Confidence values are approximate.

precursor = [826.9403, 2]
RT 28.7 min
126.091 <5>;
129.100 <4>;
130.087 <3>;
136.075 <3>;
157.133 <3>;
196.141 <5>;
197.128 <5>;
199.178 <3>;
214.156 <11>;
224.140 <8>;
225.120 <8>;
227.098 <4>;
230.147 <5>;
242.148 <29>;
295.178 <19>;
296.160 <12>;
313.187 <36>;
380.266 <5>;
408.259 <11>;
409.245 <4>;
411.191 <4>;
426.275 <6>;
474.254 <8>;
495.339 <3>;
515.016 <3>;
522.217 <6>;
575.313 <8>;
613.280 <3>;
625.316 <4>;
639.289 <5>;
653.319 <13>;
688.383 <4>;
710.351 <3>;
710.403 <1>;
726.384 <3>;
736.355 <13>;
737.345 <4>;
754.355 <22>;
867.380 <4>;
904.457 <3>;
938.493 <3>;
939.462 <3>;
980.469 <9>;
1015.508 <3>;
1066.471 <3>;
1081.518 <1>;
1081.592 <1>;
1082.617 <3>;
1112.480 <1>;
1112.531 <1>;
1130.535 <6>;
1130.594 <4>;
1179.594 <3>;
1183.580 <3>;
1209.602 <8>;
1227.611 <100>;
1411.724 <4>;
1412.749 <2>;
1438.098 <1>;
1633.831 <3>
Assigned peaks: 474.254 (y4); 688.383 (y6); 904.457 (y8); 1227.611 (y11); 1411.724 (y13); 242.148 (b2); 313.187 (b3); 426.275 (b4); 129.100 (y1-18); 130.087 (y1-17); 230.147 (y2-18); 1112.531 (y10-18); 1209.602 (y11-18); 224.140 (b2-18); 225.120 (b2-17); 295.178 (b3-18); 296.160 (b3-17); 408.259 (b4-18); 409.245 (b4-17); 214.156 (a2)
Assignment: QLALPPESELTPETK
Certainty: confident
Mods: none
Theoretical neutral mass: 1651.8669 Da
Precursor error: -0.5 ppm
Matched intensity: 62%
Backbone bonds with an ion: 6 of 14
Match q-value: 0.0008
Observed mass: 1651.866 Da
Residues the ladder does not order: Q1-L2, P5-E7, S8-E9, L10-T11, P12-K15

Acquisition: The sample derives from Cicer arietinum. The digesting enzyme was trypsin. The mass spectrometer used for acquisition was TripleTOF 6600.